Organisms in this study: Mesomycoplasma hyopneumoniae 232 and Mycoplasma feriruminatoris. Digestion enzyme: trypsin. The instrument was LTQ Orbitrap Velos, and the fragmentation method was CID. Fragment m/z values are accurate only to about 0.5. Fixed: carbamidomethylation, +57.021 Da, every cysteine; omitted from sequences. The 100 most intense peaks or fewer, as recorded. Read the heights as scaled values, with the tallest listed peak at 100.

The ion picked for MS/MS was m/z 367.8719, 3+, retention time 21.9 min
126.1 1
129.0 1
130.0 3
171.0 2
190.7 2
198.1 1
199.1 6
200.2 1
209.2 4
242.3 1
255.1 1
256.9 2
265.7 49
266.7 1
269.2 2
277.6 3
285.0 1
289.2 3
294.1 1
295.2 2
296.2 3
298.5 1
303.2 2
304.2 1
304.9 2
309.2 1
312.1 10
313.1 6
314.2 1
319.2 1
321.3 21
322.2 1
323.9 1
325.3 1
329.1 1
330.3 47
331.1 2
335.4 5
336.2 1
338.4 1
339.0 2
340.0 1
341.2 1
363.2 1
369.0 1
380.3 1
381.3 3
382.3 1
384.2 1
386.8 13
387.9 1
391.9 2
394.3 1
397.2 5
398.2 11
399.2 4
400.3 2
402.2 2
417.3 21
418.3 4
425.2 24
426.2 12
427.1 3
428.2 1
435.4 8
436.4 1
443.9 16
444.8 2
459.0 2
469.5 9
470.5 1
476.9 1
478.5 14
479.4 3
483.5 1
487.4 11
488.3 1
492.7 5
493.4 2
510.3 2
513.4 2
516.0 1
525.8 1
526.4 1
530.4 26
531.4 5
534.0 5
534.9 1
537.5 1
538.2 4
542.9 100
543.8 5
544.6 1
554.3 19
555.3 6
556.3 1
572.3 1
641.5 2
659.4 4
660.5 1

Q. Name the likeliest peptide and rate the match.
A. QSNIEINRK
Probability: 0.99
Alternatives: none found

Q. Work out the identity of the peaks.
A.
ion	m/z
b2-NH3	199.1
y4^2+	265.7
y2	303.2
b3-H2O	312.1
y5-H2O^2+	321.3
y5^2+ or b3	330.3
y6^2+	386.8
y3	417.3
y3 isotope	418.3
b4-H2O	425.2
y7^2+	443.9
b8-H2O^2+	469.5
b8^2+ or y8-H2O^2+	478.5
y8^2+	487.4
y4	530.4
y4 isotope	531.4
b5-H2O	554.3
b5-H2O isotope	555.3
y5	659.4
y5 isotope	660.5